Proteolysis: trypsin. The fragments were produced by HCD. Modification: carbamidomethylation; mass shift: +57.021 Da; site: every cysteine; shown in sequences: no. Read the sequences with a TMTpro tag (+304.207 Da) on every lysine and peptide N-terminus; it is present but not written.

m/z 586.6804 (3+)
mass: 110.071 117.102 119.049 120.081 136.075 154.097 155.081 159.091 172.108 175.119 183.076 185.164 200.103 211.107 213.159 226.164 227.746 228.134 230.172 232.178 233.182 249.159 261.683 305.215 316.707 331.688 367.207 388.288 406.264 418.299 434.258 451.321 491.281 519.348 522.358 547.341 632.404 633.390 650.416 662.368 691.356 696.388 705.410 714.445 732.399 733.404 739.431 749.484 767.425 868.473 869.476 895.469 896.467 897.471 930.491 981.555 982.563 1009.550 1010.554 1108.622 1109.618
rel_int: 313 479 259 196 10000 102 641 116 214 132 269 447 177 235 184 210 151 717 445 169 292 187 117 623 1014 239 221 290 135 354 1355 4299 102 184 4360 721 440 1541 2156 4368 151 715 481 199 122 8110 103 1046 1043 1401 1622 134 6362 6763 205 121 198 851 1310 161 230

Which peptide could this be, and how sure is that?
EIDAYIVQAK
How sure: high, 99%

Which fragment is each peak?
* 136.075 = imm(Y)
* 172.108 = int. QA-CO
* 185.164 = int. IV-CO
* 200.103 = int. QA
* 213.159 = int. IV
* 226.164 = y1++
* 228.134 = int. VQ
* 261.683 = y2++
* 305.215 = intact tag
* 406.264 = a1
* 434.258 = b1
* 451.321 = y1
* 519.348 = a2
* 522.358 = y2
* 547.341 = b2
* 632.404 = y3-H2O
* 633.390 = y3-NH3
* 650.416 = y3
* 662.368 = b3
* 705.410 = a4
* 733.404 = b4
* 749.484 = y4
* 868.473 = a5
* 896.467 = b5
* 897.471 = b5 M+1
* 981.555 = a6
* 1009.550 = b6
* 1108.622 = b7

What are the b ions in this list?
b1, b2, b3, b4, b5, b6 and b7.

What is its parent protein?
Receptor expression-enhancing protein 4 (REEP4, Q9H6H4), residues 102 to 111.